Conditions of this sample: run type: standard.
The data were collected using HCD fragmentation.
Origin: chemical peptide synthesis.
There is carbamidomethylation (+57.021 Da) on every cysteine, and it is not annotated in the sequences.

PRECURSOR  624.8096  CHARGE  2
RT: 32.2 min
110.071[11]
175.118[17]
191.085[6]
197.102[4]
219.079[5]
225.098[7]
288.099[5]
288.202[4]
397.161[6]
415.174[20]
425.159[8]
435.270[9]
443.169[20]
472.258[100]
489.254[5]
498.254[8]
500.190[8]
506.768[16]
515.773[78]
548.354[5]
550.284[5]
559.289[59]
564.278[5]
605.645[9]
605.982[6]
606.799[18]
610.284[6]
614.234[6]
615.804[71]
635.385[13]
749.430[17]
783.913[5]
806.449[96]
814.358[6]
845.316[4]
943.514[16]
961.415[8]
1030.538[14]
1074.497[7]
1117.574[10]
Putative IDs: {"MSSHGNSLFLR": "99%"}
Modifications: none
Molecular formula: C53H85N17O16S
Theoretical neutral mass: 1247.6081 Da
Error: -2.8 ppm
Cleavages seen: 10 of 10
Residues whose order the peaks leave open: none
Labelled peaks:
110.071[11] imm(H)
175.118[17] y1
191.085[6] a2
197.102[4] internal SH-CO
219.079[5] b2
225.098[7] internal SH
288.099[5] b3-H2O
288.202[4] y2
397.161[6] ?
415.174[20] a4
425.159[8] b4-H2O
435.270[9] y3
443.169[20] b4
472.258[100] y8++
489.254[5] ?
498.254[8] ?
500.190[8] b5
506.768[16] y9-H2O++
515.773[78] y9++
548.354[5] y4
550.284[5] y10-H2O++
559.289[59] y10++
564.278[5] ?
605.645[9] ?
605.982[6] ?
606.799[18] ?
610.284[6] ?
614.234[6] b6
615.804[71] p-H2O++
635.385[13] y5
749.430[17] y6
783.913[5] ?
806.449[96] y7
814.358[6] ?
845.316[4] ?
943.514[16] y8
961.415[8] b9
1030.538[14] y9
1074.497[7] b10
1117.574[10] y10